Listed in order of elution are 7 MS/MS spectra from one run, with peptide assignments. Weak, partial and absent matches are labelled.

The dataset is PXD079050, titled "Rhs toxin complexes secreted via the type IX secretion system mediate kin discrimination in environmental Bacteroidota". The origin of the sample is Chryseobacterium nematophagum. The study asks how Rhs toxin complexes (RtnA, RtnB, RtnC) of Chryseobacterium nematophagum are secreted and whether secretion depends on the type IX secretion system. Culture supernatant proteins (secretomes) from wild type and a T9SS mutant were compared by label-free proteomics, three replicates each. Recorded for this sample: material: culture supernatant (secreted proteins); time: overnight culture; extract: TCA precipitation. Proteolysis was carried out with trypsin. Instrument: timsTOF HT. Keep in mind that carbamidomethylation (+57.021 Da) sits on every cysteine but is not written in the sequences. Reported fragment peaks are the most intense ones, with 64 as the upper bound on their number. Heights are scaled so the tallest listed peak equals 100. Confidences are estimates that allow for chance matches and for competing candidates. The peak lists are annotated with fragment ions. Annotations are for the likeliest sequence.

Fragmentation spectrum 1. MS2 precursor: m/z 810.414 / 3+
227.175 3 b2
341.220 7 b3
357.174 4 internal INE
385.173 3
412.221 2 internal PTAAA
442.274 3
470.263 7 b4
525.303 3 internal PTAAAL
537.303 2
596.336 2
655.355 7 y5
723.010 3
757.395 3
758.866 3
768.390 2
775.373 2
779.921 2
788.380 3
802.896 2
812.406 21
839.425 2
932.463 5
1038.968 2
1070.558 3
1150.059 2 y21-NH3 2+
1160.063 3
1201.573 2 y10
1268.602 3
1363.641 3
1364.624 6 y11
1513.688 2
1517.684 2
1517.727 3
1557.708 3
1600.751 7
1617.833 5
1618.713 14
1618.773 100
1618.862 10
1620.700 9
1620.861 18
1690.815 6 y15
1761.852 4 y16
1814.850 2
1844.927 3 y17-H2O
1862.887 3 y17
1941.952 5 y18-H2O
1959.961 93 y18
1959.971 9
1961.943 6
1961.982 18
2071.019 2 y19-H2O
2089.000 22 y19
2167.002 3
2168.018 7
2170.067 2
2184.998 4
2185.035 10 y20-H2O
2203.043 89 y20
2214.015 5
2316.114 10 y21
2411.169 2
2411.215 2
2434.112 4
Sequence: IINEPTAAALAYGMDKN(+0.98)HKDQK
Reliability: 0.75
Not ruled out: IINEPTAAALAYGMDKNHKDQ(+0.98)K (confidence 0.05)
These differ only in where the modification sits.

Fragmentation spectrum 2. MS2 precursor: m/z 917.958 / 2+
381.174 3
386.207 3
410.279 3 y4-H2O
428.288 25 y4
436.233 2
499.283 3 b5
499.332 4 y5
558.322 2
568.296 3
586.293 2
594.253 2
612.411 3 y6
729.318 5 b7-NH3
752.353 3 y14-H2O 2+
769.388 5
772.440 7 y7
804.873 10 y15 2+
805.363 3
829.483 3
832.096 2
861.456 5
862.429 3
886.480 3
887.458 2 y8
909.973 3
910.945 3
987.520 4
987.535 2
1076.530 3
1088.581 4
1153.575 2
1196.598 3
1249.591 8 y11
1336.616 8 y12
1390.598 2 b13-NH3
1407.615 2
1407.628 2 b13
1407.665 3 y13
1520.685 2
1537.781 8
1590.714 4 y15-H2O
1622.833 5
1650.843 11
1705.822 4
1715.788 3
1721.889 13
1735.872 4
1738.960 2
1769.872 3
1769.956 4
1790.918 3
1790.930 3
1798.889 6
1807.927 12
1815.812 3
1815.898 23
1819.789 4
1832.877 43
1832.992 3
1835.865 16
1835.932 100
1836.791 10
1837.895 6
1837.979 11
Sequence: ILSNASCTTN(+0.98)CLAPLAK
Reliability: 0.30

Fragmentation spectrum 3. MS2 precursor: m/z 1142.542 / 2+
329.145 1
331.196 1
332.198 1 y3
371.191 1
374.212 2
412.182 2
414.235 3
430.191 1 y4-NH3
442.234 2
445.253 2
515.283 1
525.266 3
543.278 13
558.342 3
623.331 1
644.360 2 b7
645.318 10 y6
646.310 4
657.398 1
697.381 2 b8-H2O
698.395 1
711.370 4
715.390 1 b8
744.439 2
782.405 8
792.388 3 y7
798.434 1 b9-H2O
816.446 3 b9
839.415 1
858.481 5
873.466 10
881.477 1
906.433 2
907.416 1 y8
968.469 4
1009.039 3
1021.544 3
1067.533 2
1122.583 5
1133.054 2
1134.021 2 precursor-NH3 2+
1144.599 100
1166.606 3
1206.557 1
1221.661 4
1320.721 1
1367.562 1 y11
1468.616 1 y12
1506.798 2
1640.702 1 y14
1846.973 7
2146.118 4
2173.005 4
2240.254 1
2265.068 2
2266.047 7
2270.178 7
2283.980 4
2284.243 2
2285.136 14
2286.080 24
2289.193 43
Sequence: GITITSAATTCNWN(+0.98)FPTDQGK
Reliability: 0.55
Not ruled out: GITITSAATTCN(+0.98)WNFPTDQGK (confidence 0.30)
These differ only in where the modification sits.

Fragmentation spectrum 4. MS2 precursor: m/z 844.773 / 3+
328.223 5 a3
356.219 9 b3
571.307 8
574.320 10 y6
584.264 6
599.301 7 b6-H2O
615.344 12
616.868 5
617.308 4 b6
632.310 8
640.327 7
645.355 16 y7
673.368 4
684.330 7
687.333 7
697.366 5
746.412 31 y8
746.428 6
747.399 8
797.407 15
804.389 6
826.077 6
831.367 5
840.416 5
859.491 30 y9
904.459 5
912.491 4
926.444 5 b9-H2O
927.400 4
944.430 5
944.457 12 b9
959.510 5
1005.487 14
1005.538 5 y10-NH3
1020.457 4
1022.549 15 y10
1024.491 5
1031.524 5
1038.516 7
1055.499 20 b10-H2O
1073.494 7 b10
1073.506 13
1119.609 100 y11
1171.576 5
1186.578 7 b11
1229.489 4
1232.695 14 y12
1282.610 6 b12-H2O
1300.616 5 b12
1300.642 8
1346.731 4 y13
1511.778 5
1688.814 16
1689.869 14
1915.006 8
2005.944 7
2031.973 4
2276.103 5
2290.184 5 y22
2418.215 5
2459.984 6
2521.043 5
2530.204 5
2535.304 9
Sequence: IELSSSPQ(+0.98)TEINLPYITATATGPK
Reliability: 0.95
Order taken from the database: I1-E2, P7-T9, T19-K24

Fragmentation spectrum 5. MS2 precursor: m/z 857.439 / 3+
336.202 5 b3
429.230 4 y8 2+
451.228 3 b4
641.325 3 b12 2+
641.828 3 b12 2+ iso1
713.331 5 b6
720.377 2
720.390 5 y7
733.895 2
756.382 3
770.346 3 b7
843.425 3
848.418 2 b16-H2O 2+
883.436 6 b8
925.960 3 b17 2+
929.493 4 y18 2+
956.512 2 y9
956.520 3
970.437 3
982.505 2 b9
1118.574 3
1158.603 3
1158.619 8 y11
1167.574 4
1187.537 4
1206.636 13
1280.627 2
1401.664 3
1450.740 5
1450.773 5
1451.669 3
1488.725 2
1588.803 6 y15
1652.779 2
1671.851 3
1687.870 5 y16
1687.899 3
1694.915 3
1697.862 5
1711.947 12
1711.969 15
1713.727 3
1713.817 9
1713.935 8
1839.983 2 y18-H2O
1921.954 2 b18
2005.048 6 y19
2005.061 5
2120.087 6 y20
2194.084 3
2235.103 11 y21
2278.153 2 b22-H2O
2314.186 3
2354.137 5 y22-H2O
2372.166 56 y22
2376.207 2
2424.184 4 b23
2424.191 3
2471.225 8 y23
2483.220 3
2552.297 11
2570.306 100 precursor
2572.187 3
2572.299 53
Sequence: VVHDN(+0.98)FGIVEGLMTTVHATTATQK
Reliability: 0.98
Order taken from the database: E10-L12, T19-Q23

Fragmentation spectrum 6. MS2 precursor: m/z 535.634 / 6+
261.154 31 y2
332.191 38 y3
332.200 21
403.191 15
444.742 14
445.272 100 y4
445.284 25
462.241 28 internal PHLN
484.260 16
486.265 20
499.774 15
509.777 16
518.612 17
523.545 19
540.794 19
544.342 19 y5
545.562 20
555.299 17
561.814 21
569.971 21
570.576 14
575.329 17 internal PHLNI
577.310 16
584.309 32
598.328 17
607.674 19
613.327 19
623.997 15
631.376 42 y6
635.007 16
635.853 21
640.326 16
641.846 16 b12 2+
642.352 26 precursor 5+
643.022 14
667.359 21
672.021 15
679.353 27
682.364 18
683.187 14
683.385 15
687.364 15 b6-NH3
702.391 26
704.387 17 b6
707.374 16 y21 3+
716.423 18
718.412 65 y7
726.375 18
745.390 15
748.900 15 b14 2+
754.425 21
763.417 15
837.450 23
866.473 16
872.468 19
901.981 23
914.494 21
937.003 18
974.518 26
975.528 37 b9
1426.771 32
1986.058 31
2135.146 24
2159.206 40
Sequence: NKPHLNIGTIGHVDHGKTTLTAAISSVLANK at M+1
Reliability: 0.90
Order taken from the database: N1-N6, I7-T9, G11-H12, V13-D14, H15-I24, N30-K31

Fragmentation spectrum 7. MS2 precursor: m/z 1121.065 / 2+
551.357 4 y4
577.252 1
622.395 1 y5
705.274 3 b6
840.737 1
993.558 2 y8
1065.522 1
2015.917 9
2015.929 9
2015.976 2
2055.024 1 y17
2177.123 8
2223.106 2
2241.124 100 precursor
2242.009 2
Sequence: ADLEM(+15.99)Q(+0.98)IESLTEELAYLKK
Reliability: 0.85
Order taken from the database: A1-D2, L3-Q6, I7-T11, E12-L14, Y16-K19